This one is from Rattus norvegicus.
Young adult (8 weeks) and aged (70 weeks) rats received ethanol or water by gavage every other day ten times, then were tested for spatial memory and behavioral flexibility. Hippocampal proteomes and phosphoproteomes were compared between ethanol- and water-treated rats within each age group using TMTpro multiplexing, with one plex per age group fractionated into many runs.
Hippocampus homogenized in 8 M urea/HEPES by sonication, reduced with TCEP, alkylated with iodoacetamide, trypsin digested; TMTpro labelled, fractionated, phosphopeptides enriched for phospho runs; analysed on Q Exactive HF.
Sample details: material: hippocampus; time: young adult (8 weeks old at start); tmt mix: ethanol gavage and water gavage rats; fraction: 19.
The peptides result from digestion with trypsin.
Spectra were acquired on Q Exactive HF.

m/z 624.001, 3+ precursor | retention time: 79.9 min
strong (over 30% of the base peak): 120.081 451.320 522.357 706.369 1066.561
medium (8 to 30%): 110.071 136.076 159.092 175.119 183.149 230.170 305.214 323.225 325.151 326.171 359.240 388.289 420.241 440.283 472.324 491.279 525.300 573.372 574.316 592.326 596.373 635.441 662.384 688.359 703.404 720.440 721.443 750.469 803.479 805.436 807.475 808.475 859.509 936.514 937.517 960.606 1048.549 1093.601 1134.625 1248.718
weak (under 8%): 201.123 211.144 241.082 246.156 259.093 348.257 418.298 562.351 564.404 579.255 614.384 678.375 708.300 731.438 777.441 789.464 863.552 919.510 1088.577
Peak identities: 706.369 b4+, 120.081 immonium F, 574.316 b3-H2O+, 573.372 y5+, 592.326 b3+, 491.279 b2+, 805.436 b5+, 420.241 b1+, 305.214 intact tag, 175.119 y1+, 807.475 y7+, 936.514 y8+, 688.359 b4-H2O+, 472.324 y4+, 359.240 y3+, 720.440 y6+, 259.093 internal EE, 678.375 a4+, 246.156 y2+, 789.464 y7-H2O+, 777.441 a5+, 241.082 internal EE-H2O
Proposed sequence: [TMTpro]-DATNVEESFTILAR [very strong, 99%]
Explained intensity: 43%; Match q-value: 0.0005; From protein: small monomeric GTPase (Rab39a, D3ZZP2); Position in protein: 160-173; Measured neutral mass: 1868.981 Da; Order taken from the database: none